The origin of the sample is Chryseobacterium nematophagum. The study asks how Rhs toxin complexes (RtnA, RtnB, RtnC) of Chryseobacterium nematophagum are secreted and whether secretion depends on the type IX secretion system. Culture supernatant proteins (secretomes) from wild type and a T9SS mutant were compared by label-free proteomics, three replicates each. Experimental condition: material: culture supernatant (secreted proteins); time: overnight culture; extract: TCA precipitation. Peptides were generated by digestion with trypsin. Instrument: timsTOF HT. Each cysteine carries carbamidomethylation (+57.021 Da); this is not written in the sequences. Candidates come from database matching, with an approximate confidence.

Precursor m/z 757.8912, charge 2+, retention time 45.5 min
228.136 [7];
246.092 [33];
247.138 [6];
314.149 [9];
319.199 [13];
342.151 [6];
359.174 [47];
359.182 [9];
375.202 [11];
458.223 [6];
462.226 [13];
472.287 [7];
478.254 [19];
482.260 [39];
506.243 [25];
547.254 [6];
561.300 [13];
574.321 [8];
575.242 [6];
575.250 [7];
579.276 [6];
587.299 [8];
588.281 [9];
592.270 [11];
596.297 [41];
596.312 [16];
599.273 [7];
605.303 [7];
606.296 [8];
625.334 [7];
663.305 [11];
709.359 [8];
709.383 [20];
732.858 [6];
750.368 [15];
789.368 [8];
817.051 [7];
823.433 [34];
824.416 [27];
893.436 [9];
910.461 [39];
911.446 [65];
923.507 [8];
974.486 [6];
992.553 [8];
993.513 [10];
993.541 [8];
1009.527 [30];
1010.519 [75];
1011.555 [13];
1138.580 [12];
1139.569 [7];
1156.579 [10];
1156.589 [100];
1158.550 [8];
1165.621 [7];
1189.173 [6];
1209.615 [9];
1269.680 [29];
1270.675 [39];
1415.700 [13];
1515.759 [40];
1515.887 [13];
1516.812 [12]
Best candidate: MNIFVSNINYATK 0.99
Mods: none | Theoretical neutral mass: 1513.7599 Da | Error: +5.2 ppm | Intensity explained: 52% | Organism: Chryseobacterium nematophagum | Neutral mass: 1513.768 Da | Stretches of unproven order: M1-N2, A11-K13
Peaks accounted for: 1156.589 [y10], 359.174 [b3], 596.297 [y5], 910.461 [y8], 482.260 [y4], 1270.675 [y11 M+1], 823.433 [y7], 246.092 [b2], 1009.527 [y9], 1269.680 [y11], 506.243 [b4], 709.383 [y6], 319.199 [y3], 1138.580 [y10-18], 375.202 [internal-NIF], 588.281 [b5-17], 893.436 [y8-17], 789.368 [b7-17], 587.299 [b5-18], 228.136 [internal-NI], 605.303 [b5], 1139.569 [y10-17], 342.151 [b3-17], 579.276 [y5-17]